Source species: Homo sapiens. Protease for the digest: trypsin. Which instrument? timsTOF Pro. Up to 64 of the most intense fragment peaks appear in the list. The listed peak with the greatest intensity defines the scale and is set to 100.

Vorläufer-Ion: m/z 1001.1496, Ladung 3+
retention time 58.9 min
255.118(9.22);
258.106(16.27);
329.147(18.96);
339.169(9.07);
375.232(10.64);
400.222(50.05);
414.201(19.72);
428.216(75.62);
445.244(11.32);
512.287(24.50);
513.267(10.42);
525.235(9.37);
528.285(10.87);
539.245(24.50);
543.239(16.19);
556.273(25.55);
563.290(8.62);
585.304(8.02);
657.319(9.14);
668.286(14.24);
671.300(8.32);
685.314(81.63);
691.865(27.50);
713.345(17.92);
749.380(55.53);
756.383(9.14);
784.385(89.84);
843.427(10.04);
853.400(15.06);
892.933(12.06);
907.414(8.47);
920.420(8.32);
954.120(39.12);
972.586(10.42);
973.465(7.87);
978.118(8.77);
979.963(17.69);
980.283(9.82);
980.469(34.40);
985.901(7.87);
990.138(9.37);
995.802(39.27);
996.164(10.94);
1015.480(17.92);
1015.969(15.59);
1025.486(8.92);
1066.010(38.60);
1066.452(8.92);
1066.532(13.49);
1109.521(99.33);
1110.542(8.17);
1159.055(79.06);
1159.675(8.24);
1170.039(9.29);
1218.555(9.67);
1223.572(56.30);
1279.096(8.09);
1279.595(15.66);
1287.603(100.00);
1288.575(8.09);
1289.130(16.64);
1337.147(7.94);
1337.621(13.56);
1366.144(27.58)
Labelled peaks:
| m/z | ion |
|---|---|
| 512.287 | y4 |
| 585.304 | y10(2+) |
| 691.865 | y12(2+) |
| 749.380 | y13(2+) |
| 892.933 | y15(2+) |
| 979.963 | y16(2+) |
| 1015.480 | y17(2+) |
| 1066.010 | y18(2+) |
| 1109.521 | y19(2+) |
| 1159.055 | y20(2+) |
| 1223.572 | y21(2+) |
| 1287.603 | y22(2+) |
| 1337.147 | y23(2+) |
| 329.147 | b4 |
| 428.216 | b5 |
| 556.273 | b6 |
| 685.314 | b7 |
| 784.385 | b8 |
| 1279.096 | y22-NH3(2+) |
| 539.245 | b6-NH3 |
| 668.286 | b7-NH3 |
| 853.400 | b9-H2O |
| 1025.486 | b11-H2O |
| 400.222 | a5 |
| 657.319 | a7 |
| 414.201 | int(EGVQ) |
| 980.469 | y16(2+) 13C |
| 1279.595 | y22-NH3(2+) 13C |
Possible sequences:
1. AAEGVQEVSTAC[+71.0371]TWN[+0.9840]GRPC[+71.0371]SLSVHIDK | secure, 98%
Mods: propionamide on C12, deamidation on N15 and propionamide on C19 | Elemental formula: C126H201N37O44S2 | Precursor error: +6.7 ppm | Share of listed intensity explained: 69% | Bond coverage: 13 of 26 | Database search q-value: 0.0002 | From protein: Alpha-1-syntrophin (SNTA1, Q13424) | Residues: 403-429 | Taxon: Homo sapiens | Measured neutral mass: 3000.427 Da | Residues the ladder does not order: A1-G4, T13-W14, G16-R17, P18-V23, H24-K27